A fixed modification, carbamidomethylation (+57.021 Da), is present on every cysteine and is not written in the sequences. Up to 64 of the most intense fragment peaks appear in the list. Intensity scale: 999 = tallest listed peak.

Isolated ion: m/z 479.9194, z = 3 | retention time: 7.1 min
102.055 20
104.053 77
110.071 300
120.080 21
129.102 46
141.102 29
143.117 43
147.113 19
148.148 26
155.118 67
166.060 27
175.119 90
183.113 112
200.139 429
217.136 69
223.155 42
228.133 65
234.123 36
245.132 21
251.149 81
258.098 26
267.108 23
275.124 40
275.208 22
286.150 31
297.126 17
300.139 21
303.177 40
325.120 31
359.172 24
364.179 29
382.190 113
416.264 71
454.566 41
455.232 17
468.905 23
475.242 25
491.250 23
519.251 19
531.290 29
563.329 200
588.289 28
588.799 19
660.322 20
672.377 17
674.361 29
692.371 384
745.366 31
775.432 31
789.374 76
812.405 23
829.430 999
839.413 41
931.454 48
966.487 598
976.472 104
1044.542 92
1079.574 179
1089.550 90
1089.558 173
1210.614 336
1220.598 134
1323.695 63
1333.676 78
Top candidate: NLMLHHEFLQR (almost certain)
PTMs: none; Elemental formula: C64H100N20O16S; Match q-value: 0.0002; Precursor neutral mass: 1436.736 Da
Matched peaks: 102.055 Imm-E; 104.053 Imm-M; 110.071 Imm-H; 120.080 Imm-F; 175.119 y1; 200.139 a2; 217.136 int LM-CO; 223.155 int LH-CO; 228.133 b2; 245.132 int LM; 251.149 int LH; 267.108 int HE; 275.124 int HH; 286.150 y2-NH3; 303.177 y2; 359.172 b3; 382.190 int MLH; 416.264 y3; 455.232 b4-NH3; 519.251 int MLHH; 531.290 y8-H2O++; 563.329 y4; 674.361 y5-H2O; 692.371 y5; 812.405 y6-NH3; 829.430 y6; 966.487 y7; 1079.574 y8; 1210.614 y9; 1323.695 y10

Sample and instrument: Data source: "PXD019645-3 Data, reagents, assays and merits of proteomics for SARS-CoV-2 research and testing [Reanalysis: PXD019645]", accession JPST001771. Experimental condition: material: cells. The peptides come from proteins digested with trypsin. Run on Orbitrap Fusion Lumos.